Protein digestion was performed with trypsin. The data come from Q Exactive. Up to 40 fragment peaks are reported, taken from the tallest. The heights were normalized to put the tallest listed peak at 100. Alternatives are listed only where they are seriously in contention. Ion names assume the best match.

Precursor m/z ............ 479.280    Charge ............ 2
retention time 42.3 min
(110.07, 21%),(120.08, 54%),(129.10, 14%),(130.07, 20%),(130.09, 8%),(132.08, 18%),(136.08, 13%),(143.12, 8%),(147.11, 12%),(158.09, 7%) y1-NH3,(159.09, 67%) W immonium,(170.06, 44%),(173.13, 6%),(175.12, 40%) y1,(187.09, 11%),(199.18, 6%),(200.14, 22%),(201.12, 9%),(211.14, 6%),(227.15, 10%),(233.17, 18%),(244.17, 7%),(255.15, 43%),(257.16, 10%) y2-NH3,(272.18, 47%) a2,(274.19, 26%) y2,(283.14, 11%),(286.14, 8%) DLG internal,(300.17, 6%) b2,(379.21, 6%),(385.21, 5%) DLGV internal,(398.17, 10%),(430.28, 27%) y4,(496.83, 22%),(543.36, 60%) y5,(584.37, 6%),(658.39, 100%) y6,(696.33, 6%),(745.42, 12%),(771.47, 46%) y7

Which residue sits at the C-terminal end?
Arginine (R).

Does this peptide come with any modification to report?
None to report.

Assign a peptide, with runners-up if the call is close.
WLDLGVVR (confidence 99%)

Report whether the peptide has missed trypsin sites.
None were missed.